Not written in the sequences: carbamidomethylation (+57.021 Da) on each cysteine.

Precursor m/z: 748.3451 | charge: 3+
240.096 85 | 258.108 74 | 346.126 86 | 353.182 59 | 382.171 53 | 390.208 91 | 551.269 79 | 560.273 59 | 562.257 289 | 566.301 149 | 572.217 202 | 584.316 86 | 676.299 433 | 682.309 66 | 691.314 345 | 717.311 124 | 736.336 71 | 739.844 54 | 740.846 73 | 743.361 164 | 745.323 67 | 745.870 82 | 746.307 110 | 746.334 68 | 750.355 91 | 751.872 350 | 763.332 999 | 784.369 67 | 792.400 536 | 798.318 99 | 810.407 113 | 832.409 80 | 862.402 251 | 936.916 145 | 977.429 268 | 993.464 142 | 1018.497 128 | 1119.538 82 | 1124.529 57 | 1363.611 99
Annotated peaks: 240.096 (b2-18) | 258.108 (b2) | 346.126 (internal TED) | 353.182 (b3-18) | 382.171 (y7(2+)) | 390.208 (y3) | 560.273 (b10-18(2+)) | 562.257 (y5) | 566.301 (b5-18) | 572.217 (internal PETED) | 584.316 (b5) | 676.299 (y6) | 682.309 (b12-18(2+)) | 691.314 (b12(2+)) | 717.311 (y13(2+)) | 740.846 (b13(2+)) | 745.323 (y7-18) | 746.307 (y7-17) | 763.332 (y7) | 784.369 (b14(2+)) | 792.400 (b7-18) | 810.407 (b7) | 862.402 (y8) | 936.916 (y17(2+)) | 977.429 (y9) | 993.464 (y18(2+)) | 1018.497 (b9-18) | 1119.538 (b10-18) | 1363.611 (b12-18)
Top hit: EQLGRPEPETEDVSNGDTNR
How sure: very strong, 99%
Modified residues: none | Chemical formula: C89H143N29O39 | Mass error: +1.6 ppm | Backbone bonds with an ion: 10 of 19 | Neutral mass: 2242.013 Da

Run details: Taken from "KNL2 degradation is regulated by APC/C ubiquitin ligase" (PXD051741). Sampled organism(s): Arabidopsis thaliana. The study asks how the kinetochore protein KNL2 is degraded in Arabidopsis and tests the role of the APC/C ubiquitin ligase. Tagged KNL2 was affinity-purified from Arabidopsis suspension cells, and the co-purified proteins were identified by gel-based LC-MS/MS to find interaction partners, including ubiquitin-pathway proteins. The sample: extract: IgG bead affinity purification, in-gel tryptic digest. Proteins were cut into peptides with trypsin. Measured on maXis.